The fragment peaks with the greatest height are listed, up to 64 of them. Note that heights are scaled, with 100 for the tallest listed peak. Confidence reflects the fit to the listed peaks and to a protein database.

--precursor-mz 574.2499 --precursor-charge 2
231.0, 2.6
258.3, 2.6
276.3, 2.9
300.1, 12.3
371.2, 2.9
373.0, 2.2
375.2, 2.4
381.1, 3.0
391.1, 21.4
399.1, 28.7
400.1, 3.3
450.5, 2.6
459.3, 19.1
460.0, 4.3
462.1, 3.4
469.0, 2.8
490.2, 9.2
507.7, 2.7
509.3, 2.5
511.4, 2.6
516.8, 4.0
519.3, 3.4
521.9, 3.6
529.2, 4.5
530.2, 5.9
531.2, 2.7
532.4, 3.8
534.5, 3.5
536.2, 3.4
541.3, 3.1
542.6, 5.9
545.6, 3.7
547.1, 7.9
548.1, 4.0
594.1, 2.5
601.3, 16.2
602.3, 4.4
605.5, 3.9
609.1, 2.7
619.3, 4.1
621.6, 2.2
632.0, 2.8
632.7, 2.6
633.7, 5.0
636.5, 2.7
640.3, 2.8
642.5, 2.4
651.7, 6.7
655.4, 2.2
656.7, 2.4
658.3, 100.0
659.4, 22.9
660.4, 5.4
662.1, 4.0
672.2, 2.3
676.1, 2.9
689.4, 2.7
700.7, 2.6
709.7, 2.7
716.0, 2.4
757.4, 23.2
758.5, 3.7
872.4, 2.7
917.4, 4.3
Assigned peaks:
- 276.3: y(2) +EK
- 375.2: y(3) +V
- 601.3: y(5) +PE
- 658.3: y(6) +G
- 757.4: y(7) +V
- 917.4: y(8) +C[+57.0215]
- 459.3: y(8) 2+
- 231.0: b(2) +DD
- 391.1: b(3) +C[+57.0215]
- 490.2: b(4) +V
- 547.1: b(5) +G
- 872.4: b(8) +PEV
- 373.0: b(3)-H2O
- 529.2: b(5)-H2O
- 462.1: a(4)
- 602.3: y(5) M+1
- 659.4: y(6) M+1
- 758.5: y(7) M+1
Ranking:
1) DDC[+57.0215]VGPEVEK - 99%
Modifications: carbamidomethylation on C3 | Formula: C46H74N12O20S | Explained intensity: 57% | Backbone bonds with an ion: 6 of 9 | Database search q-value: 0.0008 | Organism: Schizosaccharomyces pombe | Neutral mass: 1146.485 Da

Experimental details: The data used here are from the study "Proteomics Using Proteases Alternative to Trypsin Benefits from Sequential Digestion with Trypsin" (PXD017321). Organism of origin: Schizosaccharomyces pombe OY26. Conditions of this sample: strain: oy26; material: whole cell lysate; extract: in-gel digest with AspN. The enzyme used for digestion was Asp-N. Acquisition details: instrument LTQ Orbitrap Elite, fragmentation CID. Fragment m/z values are accurate only to about 0.5.